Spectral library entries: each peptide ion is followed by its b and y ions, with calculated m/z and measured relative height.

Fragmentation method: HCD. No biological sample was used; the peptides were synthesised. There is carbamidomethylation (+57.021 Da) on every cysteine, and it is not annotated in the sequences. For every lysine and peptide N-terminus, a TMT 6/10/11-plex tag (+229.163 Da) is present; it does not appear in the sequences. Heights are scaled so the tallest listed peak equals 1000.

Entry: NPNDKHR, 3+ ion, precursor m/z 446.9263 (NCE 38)
```
175.119:1000 "y1"
312.178:76 "y2"
335.222:679 "y3++"
344.213:585 "b1"
392.735:38 "y4++"
498.283:509 "y6++"
514.300:453 "b5++"
555.309:170 "b3"
582.830:377 "b6++"
669.436:19 "y3"
670.336:434 "b4"
995.558:38 "y6"
```

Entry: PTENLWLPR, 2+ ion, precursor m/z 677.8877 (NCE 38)
```
175.119:400 "y1"
272.172:882 "y2"
327.223:24 "b1"
385.256:188 "y3"
428.271:153 "b2"
557.313:271 "b3"
571.335:165 "y4"
671.356:706 "b4"
684.419:94 "y5"
784.440:1000 "b5"
798.462:247 "y6"
927.505:118 "y7"
970.520:435 "b6"
1028.552:94 "y8"
1083.604:188 "b7"
```

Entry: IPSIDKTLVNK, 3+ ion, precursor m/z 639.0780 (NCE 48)
```
343.254:1000 "b1"
376.276:390 "y1"
440.307:30 "b2"
490.319:510 "y2"
527.339:80 "b3"
556.858:20 "b6++"
580.892:180 "y6++"
589.387:310 "y3"
607.381:30 "b7++"
638.405:20 "y7++"
694.948:20 "y8++"
702.471:200 "y4"
755.450:110 "b5"
786.990:70 "y10++"
803.519:150 "y5"
```

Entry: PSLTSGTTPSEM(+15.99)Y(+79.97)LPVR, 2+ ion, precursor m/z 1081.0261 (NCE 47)
```
175.119:1000 "y1"
274.187:60 "y2"
327.223:50 "b1"
371.240:620 "y3"
414.255:990 "b2"
484.324:210 "y4"
527.339:460 "b3"
628.387:300 "b4"
715.419:150 "b5"
727.354:110 "y5"
772.440:200 "b6"
873.488:230 "b7"
974.536:170 "b8"
1158.620:20 "b10"
```

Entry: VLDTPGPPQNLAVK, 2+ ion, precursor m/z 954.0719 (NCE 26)
```
329.239:230 "b1"
376.276:410 "y1"
442.323:160 "b2"
475.344:130 "y2"
546.381:150 "y3"
548.340:90 "y8++"
557.350:1000 "b3"
625.377:210 "y10++"
658.397:680 "b4"
675.901:50 "y11++"
755.450:20 "b5"
773.508:60 "y5"
789.956:30 "y13++"
812.472:170 "b6"
909.524:40 "b7"
998.620:50 "y7"
1095.672:150 "y8"
1134.636:30 "b9"
1152.694:110 "y9"
1249.747:580 "y10"
1350.794:440 "y11"
1361.763:70 "b11"
1432.800:70 "b12"
1465.821:90 "y12"
1531.868:110 "b13"
1578.905:90 "y13"
```

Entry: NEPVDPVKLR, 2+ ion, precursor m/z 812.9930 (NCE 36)
```
175.119:70 "y1"
288.203:10 "y2"
344.213:130 "b1"
421.295:130 "y5++"
473.256:300 "b2"
570.308:20 "b3"
576.869:40 "y8++"
641.390:30 "y9++"
645.461:20 "y3"
669.377:50 "b4"
725.937:20 "b9++"
784.404:600 "b5"
841.582:1000 "y5"
956.609:30 "y6"
980.525:10 "b7"
1152.730:200 "y8"
1281.773:30 "y9"
1450.867:30 "b9"
```

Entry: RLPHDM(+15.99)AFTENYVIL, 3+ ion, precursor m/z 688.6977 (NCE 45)
```
132.102:90 "y1"
245.186:140 "y2"
344.254:110 "y3"
367.237:90 "b4++"
386.271:220 "b1"
424.751:1000 "b5++"
498.268:190 "b6++"
499.355:80 "b2"
533.787:190 "b7++"
596.408:10 "b3"
607.321:160 "b8++"
657.845:50 "b9++"
722.366:80 "b10++"
733.467:40 "b4"
779.388:70 "b11++"
848.494:160 "b5"
```

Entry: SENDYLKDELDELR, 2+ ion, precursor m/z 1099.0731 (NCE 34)
```
175.119:450 "y1"
288.203:700 "y2"
317.202:100 "b1"
417.246:1000 "y3"
446.245:150 "b2"
532.273:100 "y4"
560.288:50 "b3"
645.357:250 "y5"
654.864:50 "b7++"
675.315:800 "b4"
712.377:150 "b8++"
761.919:600 "y10++"
774.399:900 "y6"
776.898:50 "b9++"
819.433:50 "y11++"
838.378:100 "b5"
876.454:100 "y12++"
889.426:150 "y7"
890.954:200 "b11++"
951.462:100 "b6"
955.475:150 "b12++"
1012.017:100 "b13++"
1246.684:50 "y8"
1308.720:50 "b7"
1423.747:200 "b8"
1522.831:100 "y10"
```

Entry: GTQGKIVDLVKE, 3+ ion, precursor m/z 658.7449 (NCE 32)
```
465.792:91 "b5++"
505.318:91 "y2"
522.334:182 "b6++"
571.869:273 "b7++"
604.387:91 "y3"
629.382:1000 "b8++"
685.924:91 "b9++"
717.471:364 "y4"
735.458:91 "b10++"
832.498:91 "y5"
```

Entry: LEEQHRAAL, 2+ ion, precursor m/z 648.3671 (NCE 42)
```
132.102:27 "y1"
203.139:41 "y2"
343.254:411 "b1"
430.277:219 "y4"
433.732:260 "b5++"
472.297:479 "b2"
511.783:521 "b6++"
547.301:110 "b7++"
567.336:301 "y5"
582.820:110 "b8++"
601.339:712 "b3"
695.395:384 "y6"
729.398:1000 "b4"
824.437:384 "y7"
866.457:288 "b5"
953.480:438 "y8"
```

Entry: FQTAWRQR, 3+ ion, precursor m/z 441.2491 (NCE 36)
```
175.119:1000 "y1"
303.178:183 "y2"
323.183:50 "y4++"
358.701:33 "y5++"
377.239:433 "b1"
409.225:33 "y6++"
459.279:50 "y3"
473.254:167 "y7++"
505.297:483 "b2"
510.285:117 "b6++"
606.345:350 "b3"
645.358:50 "y4"
677.382:200 "b4"
716.395:50 "y5"
817.443:33 "y6"
863.461:50 "b5"
945.501:33 "y7"
```